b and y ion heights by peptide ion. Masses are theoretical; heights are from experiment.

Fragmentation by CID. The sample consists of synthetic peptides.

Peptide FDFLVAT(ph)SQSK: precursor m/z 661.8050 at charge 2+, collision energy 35
234.145: 9 [y2]
263.103: 14 [b2]
315.628: 2 [y5²⁺]
362.203: 11 [y3]
410.171: 41 [b3]
449.235: 24 [y4]
457.223: 6 [y8²⁺]
523.255: 35 [b4]
530.757: 40 [y9²⁺]
622.324: 74 [b5]
630.249: 85 [y5]
693.361: 21 [b6]
701.287: 100 [y6]
800.355: 79 [y7]
874.375: 3 [b7]
913.439: 25 [y8]
1060.507: 13 [y9]
1089.465: 8 [b9]
1175.534: 2 [y10]
1176.497: 30 [b10]

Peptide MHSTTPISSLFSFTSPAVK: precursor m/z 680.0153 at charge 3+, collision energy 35
246.181: 2 [y2]
269.107: 2 [b2]
317.218: 1 [y3]
375.213: 1 [y7²⁺]
384.689: 2 [b7²⁺]
414.271: 78 [y4]
418.729: 2 [y8²⁺]
428.205: 1 [b8²⁺]
471.721: 4 [b9²⁺]
492.263: 11 [y9²⁺]
501.303: 57 [y5]
528.263: 14 [b10²⁺]
548.805: 3 [y10²⁺]
558.234: 3 [b5]
602.351: 95 [y6]
645.313: 40 [b12²⁺]
655.287: 1 [b6]
692.380: 2 [y13²⁺]
718.848: 33 [b13²⁺]
740.906: 2 [y14²⁺]
749.419: 34 [y7]
768.371: 4 [b7]
769.371: 67 [b14²⁺]
791.430: 2 [y15²⁺]
812.887: 100 [b15²⁺]
836.451: 40 [y8]
855.403: 2 [b8]
861.414: 1 [b16²⁺]
885.470: 3 [y17²⁺]
896.932: 9 [b17²⁺]
942.435: 5 [b9]
946.467: 66 [b18²⁺]
983.520: 42 [y9]
1055.519: 11 [b10]
1202.587: 2 [b11]

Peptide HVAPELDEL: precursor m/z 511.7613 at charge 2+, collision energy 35
237.135: 1 [b2]
261.145: 8 [y2]
308.172: 12 [b3]
324.179: 5 [b6²⁺]
376.171: 11 [y3]
381.693: 31 [b7²⁺]
446.214: 100 [b8²⁺]
489.255: 11 [y4]
534.267: 27 [b5]
647.351: 48 [b6]
715.351: 8 [y6]
762.378: 41 [b7]
891.421: 83 [b8]

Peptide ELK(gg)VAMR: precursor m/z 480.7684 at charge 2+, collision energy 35
175.119: 33 [y1]
243.134: 9 [b2]
292.674: 1 [b4²⁺]
306.159: 42 [y2]
359.705: 73 [y5²⁺]
377.197: 100 [y3]
393.713: 3 [b6²⁺]
416.247: 12 [y6²⁺]
476.265: 53 [y4]
485.272: 4 [b3]
584.340: 8 [b4]
655.377: 8 [b5]
718.403: 33 [y5]
786.418: 7 [b6]
831.487: 3 [y6]

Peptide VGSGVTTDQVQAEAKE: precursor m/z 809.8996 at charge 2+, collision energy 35
276.155: 9 [y2]
301.151: 4 [b4]
347.193: 19 [y3]
400.219: 14 [b5]
476.235: 15 [y4]
501.267: 3 [b6]
547.272: 33 [y5]
602.314: 3 [b7]
610.294: 3 [y11²⁺]
659.828: 3 [y12²⁺]
675.331: 28 [y6]
688.339: 3 [y13²⁺]
717.341: 11 [b8]
731.855: 8 [y14²⁺]
736.373: 2 [b15²⁺]
760.365: 5 [y15²⁺]
774.399: 15 [y7]
845.400: 7 [b9]
902.458: 20 [y8]
944.468: 18 [b10]
1017.485: 31 [y9]
1072.527: 22 [b11]
1118.532: 43 [y10]
1143.564: 13 [b12]
1219.580: 100 [y11]
1272.607: 24 [b13]
1318.649: 5 [y12]
1343.644: 24 [b14]
1375.670: 3 [y13]

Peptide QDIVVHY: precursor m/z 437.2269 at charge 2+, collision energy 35
182.081: 7 [y1]
244.093: 7 [b2]
315.684: 7 [y5²⁺]
319.140: 47 [y2]
346.690: 13 [b6²⁺]
357.177: 7 [b3]
418.208: 100 [y3]
517.277: 87 [y4]
630.361: 20 [y5]

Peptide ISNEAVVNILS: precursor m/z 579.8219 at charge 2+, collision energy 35
219.134: 4 [y2]
332.218: 2 [y3]
444.209: 6 [b4]
446.261: 49 [y4]
515.246: 13 [b5]
545.329: 100 [y5]
614.314: 94 [b6]
644.398: 13 [y6]
713.383: 62 [b7]
715.435: 4 [y7]
827.426: 6 [b8]
940.510: 26 [b9]
1053.594: 4 [b10]

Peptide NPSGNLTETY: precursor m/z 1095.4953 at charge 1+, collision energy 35
356.156: 7 [b4]
412.171: 2 [y3]
470.199: 11 [b5]
513.219: 4 [y4]
583.283: 46 [b6]
626.303: 3 [y5]
684.331: 33 [b7]
740.346: 4 [y6]
797.368: 24 [y7]
813.374: 70 [b8]
884.400: 18 [y8]
914.421: 79 [b9]
981.452: 100 [y9]

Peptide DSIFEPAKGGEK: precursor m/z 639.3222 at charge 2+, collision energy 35
203.066: 2 [b2]
276.155: 2 [y2]
295.169: 2 [y6²⁺]
316.150: 10 [b3]
333.177: 1 [y3]
343.695: 6 [y7²⁺]
390.198: 12 [y4]
408.217: 2 [y8²⁺]
463.219: 9 [b4]
473.237: 4 [b9²⁺]
481.751: 31 [y9²⁺]
501.748: 2 [b10²⁺]
518.293: 8 [y5]
538.293: 25 [y10²⁺]
566.269: 4 [b11²⁺]
581.809: 38 [y11²⁺]
589.330: 8 [y6]
592.261: 9 [b5]
686.383: 100 [y7]
689.314: 2 [b6]
760.351: 3 [b7]
815.426: 34 [y8]
888.446: 2 [b8]
945.468: 4 [b9]
962.494: 49 [y9]
1002.489: 1 [b10]
1075.578: 3 [y10]
1131.532: 6 [b11]